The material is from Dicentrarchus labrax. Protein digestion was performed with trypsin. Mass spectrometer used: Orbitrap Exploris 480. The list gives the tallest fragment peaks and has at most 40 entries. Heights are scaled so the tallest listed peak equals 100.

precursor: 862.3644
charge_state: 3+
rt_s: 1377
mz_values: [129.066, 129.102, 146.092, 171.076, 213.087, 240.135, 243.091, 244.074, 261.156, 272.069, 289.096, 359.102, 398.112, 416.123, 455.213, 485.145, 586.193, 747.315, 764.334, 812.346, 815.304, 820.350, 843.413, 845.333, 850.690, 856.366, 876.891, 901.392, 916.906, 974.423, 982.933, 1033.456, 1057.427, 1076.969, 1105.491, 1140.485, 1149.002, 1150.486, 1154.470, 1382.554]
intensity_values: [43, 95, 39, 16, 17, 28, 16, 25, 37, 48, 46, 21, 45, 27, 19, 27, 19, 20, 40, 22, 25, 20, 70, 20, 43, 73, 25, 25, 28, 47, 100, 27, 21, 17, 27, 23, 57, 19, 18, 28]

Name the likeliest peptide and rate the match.
QC(+57.02)SGSTPDLEKSC(+57.02)SFHSC(+57.02)QQKN
P(correct): 0.99

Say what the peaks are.
y2+ (261.156); y6+ (764.334); y7+ (901.392); y11+ (1382.554); y13++ (820.350); y14++ (876.891); y16++ (982.933); y17++ (1033.456); y18++ (1076.969); y19++ (1105.491); y20++ (1149.002); b2+ (289.096); y16-NH3++ (974.423); y20-NH3++ (1140.485); b2-NH3+ (272.069); b3-NH3+ (359.102); b4-NH3+ (416.123); b8-H2O+ (815.304); b10-H2O+ (1057.427); precursor-H2O+++ (856.366); int. PD (213.087); int. PDLE (455.213)

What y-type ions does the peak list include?
y2, y6, y7, y11, y13, y14, y16, y17, y18, y19 and y20.